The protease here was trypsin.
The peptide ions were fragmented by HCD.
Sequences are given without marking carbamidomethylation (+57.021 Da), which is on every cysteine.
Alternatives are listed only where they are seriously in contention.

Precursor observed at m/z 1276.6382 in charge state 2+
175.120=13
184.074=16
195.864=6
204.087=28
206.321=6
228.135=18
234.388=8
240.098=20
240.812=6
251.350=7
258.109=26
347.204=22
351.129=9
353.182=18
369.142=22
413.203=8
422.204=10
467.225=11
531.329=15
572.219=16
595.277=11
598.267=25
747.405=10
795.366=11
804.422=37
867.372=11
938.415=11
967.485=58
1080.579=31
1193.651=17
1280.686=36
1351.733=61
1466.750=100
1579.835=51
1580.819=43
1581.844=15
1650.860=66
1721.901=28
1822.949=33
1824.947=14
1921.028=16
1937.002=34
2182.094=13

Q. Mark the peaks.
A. y1 +R 175.120, y3 +TA 347.204, y5 +AI 531.329, y7 +SE 747.405, y8 +G 804.422, y9 +Y 967.485, y10 +I 1080.579, y11 +L 1193.651, y12 +S 1280.686, y13 +A 1351.733, y14 +D 1466.750, y15 +I 1579.835, y16 +A 1650.860, y17 +A 1721.901, y18 +T 1822.949, y19 +N 1937.002, y21 +NM 2182.094, b2 +EQ 258.109, b2-H2O 240.098, b3-H2O 353.182, b4-H2O 467.225, b5-H2O 598.267, LN internal 228.135

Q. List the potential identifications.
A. EQLNMNTAAIDASLIYGSEAITAR
Estimated confidence: 99%

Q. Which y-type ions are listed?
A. y1, y3, y5, y7, y8, y9, y10, y11, y12, y13, y14, y15, y16, y17, y18, y19 and y21.

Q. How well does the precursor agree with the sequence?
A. Compared with the calculated m/z (1276.6367), the error amounts to +1.2 ppm.

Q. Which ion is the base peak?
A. Assignment for m/z 1466.750: y14, i.e. the last 14 residues (DASLIYGSEAITAR), charge 1+.